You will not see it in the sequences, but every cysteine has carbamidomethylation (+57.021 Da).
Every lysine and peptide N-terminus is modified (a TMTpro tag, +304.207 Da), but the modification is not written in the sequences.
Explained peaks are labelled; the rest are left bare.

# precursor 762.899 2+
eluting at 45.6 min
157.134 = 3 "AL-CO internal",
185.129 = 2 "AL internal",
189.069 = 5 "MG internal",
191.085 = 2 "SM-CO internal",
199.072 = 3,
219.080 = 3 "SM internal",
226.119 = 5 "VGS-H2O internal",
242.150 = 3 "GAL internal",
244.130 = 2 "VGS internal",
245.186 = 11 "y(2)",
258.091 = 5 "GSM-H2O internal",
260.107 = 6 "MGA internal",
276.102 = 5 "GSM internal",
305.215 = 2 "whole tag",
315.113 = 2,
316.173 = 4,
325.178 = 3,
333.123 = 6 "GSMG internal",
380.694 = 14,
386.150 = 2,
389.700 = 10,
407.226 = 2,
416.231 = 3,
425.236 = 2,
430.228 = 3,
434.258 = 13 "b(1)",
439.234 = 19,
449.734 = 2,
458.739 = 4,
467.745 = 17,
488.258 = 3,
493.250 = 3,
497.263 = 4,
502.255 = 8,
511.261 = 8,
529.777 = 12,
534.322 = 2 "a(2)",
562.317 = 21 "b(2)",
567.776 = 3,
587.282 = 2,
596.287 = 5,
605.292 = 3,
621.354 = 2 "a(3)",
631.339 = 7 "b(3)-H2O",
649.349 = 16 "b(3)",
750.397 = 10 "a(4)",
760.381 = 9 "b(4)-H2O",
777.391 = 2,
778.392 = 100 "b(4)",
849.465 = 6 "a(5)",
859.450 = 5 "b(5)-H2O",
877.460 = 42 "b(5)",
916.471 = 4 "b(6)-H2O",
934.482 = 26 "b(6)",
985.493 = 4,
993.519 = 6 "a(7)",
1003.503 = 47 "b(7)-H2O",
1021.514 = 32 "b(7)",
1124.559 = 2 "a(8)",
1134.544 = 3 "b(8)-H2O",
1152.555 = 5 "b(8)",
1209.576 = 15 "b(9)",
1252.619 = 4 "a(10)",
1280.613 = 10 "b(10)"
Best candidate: EQSEVGSMGALL - high
PTMs: only the fixed ones | Backbone bonds with an ion: 10 of 11 | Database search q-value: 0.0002 | Protein match: Protein transport protein Sec61 subunit alpha isoform 1 (Sec61a1, P61620) | Protein's organism: Mus musculus | Order not shown by the fragments: none

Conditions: Source organism: Mus musculus. Recorded for this sample: multiplex: pooled TMTpro-16plex channels of mixed experimental conditions. Proteins were proteolysed with trypsin. For these measurements the instrument was Orbitrap Eclipse and fragmentation was done by HCD.